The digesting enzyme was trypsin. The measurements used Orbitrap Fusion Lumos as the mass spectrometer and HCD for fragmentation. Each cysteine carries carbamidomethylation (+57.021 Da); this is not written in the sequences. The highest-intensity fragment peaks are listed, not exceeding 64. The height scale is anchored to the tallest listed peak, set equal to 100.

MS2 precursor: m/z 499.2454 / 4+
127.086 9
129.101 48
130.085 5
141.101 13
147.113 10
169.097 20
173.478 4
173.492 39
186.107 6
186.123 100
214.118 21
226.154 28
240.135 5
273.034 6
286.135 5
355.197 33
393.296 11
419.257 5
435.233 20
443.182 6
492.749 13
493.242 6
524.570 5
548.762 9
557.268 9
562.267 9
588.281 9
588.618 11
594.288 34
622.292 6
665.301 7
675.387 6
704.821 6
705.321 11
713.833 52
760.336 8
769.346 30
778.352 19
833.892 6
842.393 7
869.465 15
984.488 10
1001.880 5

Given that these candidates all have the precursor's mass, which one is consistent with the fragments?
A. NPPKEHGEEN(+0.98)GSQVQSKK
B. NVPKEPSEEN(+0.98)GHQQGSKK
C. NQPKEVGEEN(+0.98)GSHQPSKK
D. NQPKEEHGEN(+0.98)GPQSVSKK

B - NVPKEPSEEN(+0.98)GHQQGSKK.

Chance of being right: 99%
Ions assigned: 186.123 (a2), 713.833 (y13++), 129.101 (y1-H2O), 594.288 (y16+++), 355.197 (internal PKE), 769.346 (y14-H2O++), 226.154 (internal PK), 214.118 (b2), 435.233 (y8++), 778.352 (y14++), 869.465 (y8), 492.749 (y9++), 705.321 (y13-NH3++), 147.113 (y1), 984.488 (y9), 557.268 (y10++), 548.762 (y10-NH3++), 842.393 (y15++), 665.301 (y12++), 675.387 (y6), 704.821 (y13-H2O++), 833.892 (y15-NH3++), 130.085 (y1-NH3), 419.257 (y4)